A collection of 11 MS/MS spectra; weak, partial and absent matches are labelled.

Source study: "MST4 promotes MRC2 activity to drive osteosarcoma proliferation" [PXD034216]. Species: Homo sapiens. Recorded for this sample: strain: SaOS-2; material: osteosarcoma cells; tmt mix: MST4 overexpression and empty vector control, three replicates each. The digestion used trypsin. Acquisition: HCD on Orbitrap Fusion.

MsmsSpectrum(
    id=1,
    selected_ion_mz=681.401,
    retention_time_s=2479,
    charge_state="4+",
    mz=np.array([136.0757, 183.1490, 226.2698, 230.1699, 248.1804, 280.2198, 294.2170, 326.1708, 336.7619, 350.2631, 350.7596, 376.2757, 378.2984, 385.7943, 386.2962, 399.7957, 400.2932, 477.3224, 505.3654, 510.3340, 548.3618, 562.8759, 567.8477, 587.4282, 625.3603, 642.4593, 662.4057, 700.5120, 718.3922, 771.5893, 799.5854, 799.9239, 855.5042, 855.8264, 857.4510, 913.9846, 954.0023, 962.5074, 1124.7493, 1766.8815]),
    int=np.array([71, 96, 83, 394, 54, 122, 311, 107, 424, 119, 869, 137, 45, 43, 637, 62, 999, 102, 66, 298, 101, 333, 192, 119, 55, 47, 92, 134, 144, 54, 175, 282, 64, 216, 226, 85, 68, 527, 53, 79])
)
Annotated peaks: {"y_1": 376.2757, "y_2": 477.3224, "y_3": 548.3618, "y_4": 662.4057, "y_5++": 510.3340, "y_6++": 567.8477, "y_7++": 625.3603, "y_9++": 718.3922, "y_10++": 799.9239, "y_12++": 913.9846, "y_13++": 962.5074, "b_1": 587.4282, "b_1++": 294.2170, "b_2": 700.5120, "b_2++": 350.7596, "b_3": 799.5854, "b_3++": 400.2932, "b_5++": 505.3654, "b_6": 1124.7493, "b_6++": 562.8759, "y_13-NH3++": 954.0023, "a_3": 771.5893, "int(PLD)": 326.1708, "imm(Y)": 136.0757, "cleaved tag": 230.1699}
Peptide call: (tmt)-K(tmt)LVPLDYGEDDK(tmt)NATK(tmt) 99%

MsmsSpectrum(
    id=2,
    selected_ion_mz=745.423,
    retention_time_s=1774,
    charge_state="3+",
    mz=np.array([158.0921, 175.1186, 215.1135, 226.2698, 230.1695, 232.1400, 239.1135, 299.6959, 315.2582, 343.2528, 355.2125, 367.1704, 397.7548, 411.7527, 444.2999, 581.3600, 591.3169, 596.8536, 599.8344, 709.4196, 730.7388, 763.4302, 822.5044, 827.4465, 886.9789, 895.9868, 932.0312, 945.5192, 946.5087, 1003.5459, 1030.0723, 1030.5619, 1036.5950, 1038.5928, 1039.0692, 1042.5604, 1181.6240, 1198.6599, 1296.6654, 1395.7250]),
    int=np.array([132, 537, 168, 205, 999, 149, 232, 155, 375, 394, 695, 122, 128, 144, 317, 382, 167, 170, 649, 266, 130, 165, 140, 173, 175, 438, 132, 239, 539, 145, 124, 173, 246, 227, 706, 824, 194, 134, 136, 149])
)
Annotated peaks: {"y_1": 175.1186, "y_2": 232.1400, "y_9": 945.5192, "y_10": 1042.5604, "y_11": 1198.6599, "y_11++": 599.8344, "y_14++": 763.4302, "y_15++": 827.4465, "y_17++": 946.5087, "b_1": 343.2528, "b_2": 444.2999, "b_3": 581.3600, "b_4": 709.4196, "b_4++": 355.2125, "b_5": 822.5044, "b_5++": 411.7527, "b_7": 1036.5950, "b_8++": 596.8536, "b_14++": 895.9868, "b_17++": 1030.5619, "y_1-NH3": 158.0921, "y_2-NH3": 215.1135, "y_11-NH3": 1181.6240, "y_11-NH3++": 591.3169, "y_12-NH3": 1296.6654, "y_13-NH3": 1395.7250, "b_14-H2O++": 886.9789, "a_1": 315.2582, "int(TH)": 239.1135, "int(THQ)": 367.1704, "cleaved tag": 230.1695}
Peptide call: (tmt)-ITHQIVDRPGQQTSVIGR 99%

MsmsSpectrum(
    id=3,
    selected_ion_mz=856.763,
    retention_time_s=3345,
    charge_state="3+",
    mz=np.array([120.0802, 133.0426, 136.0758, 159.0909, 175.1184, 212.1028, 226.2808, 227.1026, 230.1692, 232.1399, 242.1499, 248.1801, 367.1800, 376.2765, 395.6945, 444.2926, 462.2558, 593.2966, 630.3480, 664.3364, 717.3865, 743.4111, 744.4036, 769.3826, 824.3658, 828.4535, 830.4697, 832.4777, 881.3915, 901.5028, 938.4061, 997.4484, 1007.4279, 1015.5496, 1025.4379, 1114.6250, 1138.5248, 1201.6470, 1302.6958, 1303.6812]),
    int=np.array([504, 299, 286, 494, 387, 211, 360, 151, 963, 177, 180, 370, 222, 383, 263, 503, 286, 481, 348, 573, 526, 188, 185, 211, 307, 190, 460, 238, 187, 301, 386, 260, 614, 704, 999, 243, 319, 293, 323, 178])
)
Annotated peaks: {"y_1": 175.1184, "y_2": 232.1399, "y_4": 444.2926, "y_6": 630.3480, "y_7": 717.3865, "y_8": 830.4697, "y_9": 901.5028, "y_10": 1015.5496, "y_11": 1114.6250, "y_12": 1201.6470, "y_13": 1302.6958, "b_2": 462.2558, "b_3": 593.2966, "b_4": 664.3364, "b_5": 824.3658, "b_6": 881.3915, "b_7": 938.4061, "b_8": 1025.4379, "b_9": 1138.5248, "b_8-H2O": 1007.4279, "a_8": 997.4484, "int(IQ)": 242.1499, "imm(C(cam))": 133.0426, "cleaved tag": 230.1692}
Peptide call: (tmt)-TMMAC(cam)GGSIQTSVNALSADVLGR 99%

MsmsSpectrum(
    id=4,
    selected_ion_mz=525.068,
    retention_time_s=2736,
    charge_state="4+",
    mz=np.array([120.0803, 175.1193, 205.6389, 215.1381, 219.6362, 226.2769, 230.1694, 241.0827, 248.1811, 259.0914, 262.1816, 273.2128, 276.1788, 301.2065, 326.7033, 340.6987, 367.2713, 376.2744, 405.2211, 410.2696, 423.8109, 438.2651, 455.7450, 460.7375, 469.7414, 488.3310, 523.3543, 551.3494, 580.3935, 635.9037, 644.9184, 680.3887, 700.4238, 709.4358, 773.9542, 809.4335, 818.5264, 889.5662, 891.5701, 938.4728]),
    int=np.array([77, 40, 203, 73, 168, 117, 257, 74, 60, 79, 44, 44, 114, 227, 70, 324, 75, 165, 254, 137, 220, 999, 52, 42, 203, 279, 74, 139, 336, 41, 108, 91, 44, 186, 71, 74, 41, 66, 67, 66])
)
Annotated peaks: {"y_1": 376.2744, "y_2++": 367.2713, "y_3++": 423.8109, "y_4++": 488.3310, "y_6++": 580.3935, "y_7++": 644.9184, "y_8++": 709.4358, "y_9++": 773.9542, "b_1": 301.2065, "b_2": 438.2651, "b_2++": 219.6362, "b_3": 551.3494, "b_3++": 276.1788, "b_4": 680.3887, "b_4++": 340.6987, "b_5": 809.4335, "b_5++": 405.2211, "b_6": 938.4728, "b_6++": 469.7414, "y_7-H2O++": 635.9037, "y_8-H2O++": 700.4238, "b_6-H2O++": 460.7375, "a_1": 273.2128, "a_2": 410.2696, "a_3": 523.3543, "int(EE-H2O)": 241.0827, "int(EE)": 259.0914, "cleaved tag": 230.1694}
Peptide call: (tmt)-AHLEEEIAELK(tmt)K(tmt) 99%

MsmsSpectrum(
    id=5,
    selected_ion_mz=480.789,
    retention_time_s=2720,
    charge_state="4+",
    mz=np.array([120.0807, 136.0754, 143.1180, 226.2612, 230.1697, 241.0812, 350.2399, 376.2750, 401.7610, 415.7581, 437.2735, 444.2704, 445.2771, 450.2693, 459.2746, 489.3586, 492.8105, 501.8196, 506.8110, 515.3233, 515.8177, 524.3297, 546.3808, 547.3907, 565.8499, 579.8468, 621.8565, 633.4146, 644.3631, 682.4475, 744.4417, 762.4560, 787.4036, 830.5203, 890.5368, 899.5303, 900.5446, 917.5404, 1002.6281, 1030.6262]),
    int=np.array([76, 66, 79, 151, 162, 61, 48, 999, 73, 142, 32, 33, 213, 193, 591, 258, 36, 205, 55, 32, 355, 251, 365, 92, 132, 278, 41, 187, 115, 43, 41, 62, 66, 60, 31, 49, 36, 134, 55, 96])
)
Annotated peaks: {"y_1": 376.2750, "y_2": 489.3586, "y_3": 546.3808, "y_4": 633.4146, "y_5": 762.4560, "b_4++": 350.2399, "b_5++": 415.7581, "b_6": 917.5404, "b_6++": 459.2746, "b_7": 1030.6262, "b_7++": 515.8177, "b_8++": 579.8468, "b_9++": 644.3631, "y_5-H2O": 744.4417, "b_4-NH3": 682.4475, "b_6-H2O": 899.5303, "b_6-H2O++": 450.2693, "b_7-H2O++": 506.8110, "a_7": 1002.6281, "cleaved tag": 230.1697}
Peptide call: (tmt)-RLTVMSLQESGLK(tmt) 99%

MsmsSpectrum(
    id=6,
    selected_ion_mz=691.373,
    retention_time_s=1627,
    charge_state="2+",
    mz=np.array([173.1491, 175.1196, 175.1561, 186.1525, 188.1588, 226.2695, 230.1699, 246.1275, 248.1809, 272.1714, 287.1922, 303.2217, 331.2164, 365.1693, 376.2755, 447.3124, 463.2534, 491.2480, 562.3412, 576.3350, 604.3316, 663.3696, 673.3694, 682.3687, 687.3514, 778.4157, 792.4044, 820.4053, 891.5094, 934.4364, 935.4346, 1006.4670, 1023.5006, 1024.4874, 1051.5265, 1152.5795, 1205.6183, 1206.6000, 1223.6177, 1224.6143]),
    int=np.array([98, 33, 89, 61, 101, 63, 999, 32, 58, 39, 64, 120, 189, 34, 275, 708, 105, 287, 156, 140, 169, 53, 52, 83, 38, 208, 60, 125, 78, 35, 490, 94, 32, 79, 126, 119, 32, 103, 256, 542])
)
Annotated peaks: {"y_1": 376.2755, "y_2": 447.3124, "y_3": 562.3412, "y_5": 778.4157, "y_7": 1051.5265, "b_1": 331.2164, "b_2": 491.2480, "b_3": 604.3316, "b_5": 820.4053, "b_6": 935.4346, "b_7": 1006.4670, "y_4-H2O": 673.3694, "a_1": 303.2217, "a_2": 463.2534, "a_3": 576.3350, "precursor-H2O++": 682.3687, "cleaved tag": 230.1699}
Peptide call: (tmt)-TC(cam)LSEDAK(tmt) 99%

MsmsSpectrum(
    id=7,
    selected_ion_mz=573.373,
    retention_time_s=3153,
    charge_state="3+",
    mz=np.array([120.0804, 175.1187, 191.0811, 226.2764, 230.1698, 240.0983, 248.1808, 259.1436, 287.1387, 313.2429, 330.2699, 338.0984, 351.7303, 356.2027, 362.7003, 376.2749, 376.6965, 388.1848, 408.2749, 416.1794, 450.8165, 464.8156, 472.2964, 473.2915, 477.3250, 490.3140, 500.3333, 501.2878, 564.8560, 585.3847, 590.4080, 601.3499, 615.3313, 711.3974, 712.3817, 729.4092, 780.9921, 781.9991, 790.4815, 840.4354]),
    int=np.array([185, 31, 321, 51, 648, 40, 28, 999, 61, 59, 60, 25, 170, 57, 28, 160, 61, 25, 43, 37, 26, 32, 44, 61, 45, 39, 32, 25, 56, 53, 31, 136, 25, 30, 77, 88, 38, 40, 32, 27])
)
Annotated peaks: {"y_1": 376.2749, "y_2": 477.3250, "y_3": 590.4080, "y_5": 790.4815, "b_2++": 351.7303, "b_3++": 408.2749, "b_4++": 464.8156, "b_5++": 500.3333, "b_6++": 564.8560, "cleaved tag": 230.1698}
Peptide call: (tmt)-K(tmt)DILAELTK(tmt) 90%

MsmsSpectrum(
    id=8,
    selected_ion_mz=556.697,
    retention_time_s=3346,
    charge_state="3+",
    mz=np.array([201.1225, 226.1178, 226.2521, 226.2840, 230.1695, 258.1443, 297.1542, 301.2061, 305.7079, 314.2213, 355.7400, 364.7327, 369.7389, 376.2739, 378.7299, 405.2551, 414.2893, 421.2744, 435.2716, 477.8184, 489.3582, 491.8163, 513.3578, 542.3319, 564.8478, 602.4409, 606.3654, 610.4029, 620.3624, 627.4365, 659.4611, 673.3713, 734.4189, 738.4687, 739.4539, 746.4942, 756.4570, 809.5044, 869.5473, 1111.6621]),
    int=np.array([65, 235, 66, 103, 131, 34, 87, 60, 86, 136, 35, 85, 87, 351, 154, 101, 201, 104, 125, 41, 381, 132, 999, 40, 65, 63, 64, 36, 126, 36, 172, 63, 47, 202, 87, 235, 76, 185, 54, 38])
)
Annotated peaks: {"y_1": 376.2739, "y_2": 489.3582, "y_3": 602.4409, "y_4": 659.4611, "y_5": 746.4942, "b_1": 301.2061, "b_2": 414.2893, "b_3": 513.3578, "b_5": 738.4687, "b_6": 809.5044, "int(LS)": 201.1225, "int(PQ)": 226.1178, "int(LSG)": 258.1443, "int(PQA)": 297.1542, "cleaved tag": 230.1695}
Peptide call: (tmt)-AIVPQALSGIIK(tmt) 99%

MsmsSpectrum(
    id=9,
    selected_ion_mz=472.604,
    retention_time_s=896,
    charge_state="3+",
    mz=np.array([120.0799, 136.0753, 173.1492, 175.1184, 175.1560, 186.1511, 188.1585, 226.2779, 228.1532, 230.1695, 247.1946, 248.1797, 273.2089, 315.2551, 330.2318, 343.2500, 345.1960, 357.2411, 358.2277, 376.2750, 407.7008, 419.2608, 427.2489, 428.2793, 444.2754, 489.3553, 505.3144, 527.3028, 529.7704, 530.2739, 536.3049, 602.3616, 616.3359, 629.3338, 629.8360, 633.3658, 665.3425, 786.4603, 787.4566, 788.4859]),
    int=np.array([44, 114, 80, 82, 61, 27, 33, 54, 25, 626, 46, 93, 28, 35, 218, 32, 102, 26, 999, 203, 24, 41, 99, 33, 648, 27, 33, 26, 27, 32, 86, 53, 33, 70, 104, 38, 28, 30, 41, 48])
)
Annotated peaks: {"y_1": 376.2750, "y_2": 505.3144, "y_3": 633.3658, "y_7++": 536.3049, "b_1": 345.1960, "y_3-NH3": 616.3359, "y_7-H2O++": 527.3028, "cleaved tag": 230.1695}
Peptide call: (tmt)-DQPGRQEK(tmt) 60%

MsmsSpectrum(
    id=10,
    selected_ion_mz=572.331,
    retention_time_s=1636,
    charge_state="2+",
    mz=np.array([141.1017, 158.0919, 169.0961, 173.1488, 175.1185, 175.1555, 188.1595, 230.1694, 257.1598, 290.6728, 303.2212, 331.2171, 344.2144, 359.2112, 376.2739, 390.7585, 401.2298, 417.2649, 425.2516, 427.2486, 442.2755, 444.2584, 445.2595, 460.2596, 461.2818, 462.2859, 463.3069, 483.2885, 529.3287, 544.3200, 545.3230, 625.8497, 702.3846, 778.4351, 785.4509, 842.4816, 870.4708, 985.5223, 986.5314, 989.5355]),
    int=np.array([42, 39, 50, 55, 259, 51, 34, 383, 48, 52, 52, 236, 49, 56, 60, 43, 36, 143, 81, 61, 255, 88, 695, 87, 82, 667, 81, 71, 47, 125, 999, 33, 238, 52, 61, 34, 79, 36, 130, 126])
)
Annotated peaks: {"y_1": 175.1185, "y_4": 442.2755, "y_7": 785.4509, "b_1": 359.2112, "b_2": 460.2596, "b_4": 702.3846, "b_6": 870.4708, "y_1-NH3": 158.0919, "y_2-NH3": 257.1598, "y_4-NH3": 425.2516, "a_1": 331.2171, "a_6": 842.4816, "cleaved tag": 230.1694}
Peptide call: (tmt)-ETIEPAVR 75%

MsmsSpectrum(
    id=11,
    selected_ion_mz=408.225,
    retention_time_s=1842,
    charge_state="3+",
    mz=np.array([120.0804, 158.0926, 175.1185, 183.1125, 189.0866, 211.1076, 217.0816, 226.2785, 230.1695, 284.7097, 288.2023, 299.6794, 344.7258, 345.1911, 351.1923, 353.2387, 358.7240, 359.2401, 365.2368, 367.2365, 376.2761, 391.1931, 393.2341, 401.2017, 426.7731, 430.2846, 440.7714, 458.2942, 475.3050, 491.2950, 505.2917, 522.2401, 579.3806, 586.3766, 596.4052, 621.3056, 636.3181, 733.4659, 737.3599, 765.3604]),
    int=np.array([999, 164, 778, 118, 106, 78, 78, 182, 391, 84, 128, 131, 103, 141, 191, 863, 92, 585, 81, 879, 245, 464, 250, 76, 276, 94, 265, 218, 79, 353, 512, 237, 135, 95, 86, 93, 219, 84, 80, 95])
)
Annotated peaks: {"y_1": 175.1185, "y_2": 288.2023, "y_3": 359.2401, "b_1": 393.2341, "b_3": 636.3181, "b_4": 765.3604, "y_1-NH3": 158.0926, "a_1": 365.2368, "cleaved tag": 230.1695}
Peptide call: (tmt)-YENEVALR 85%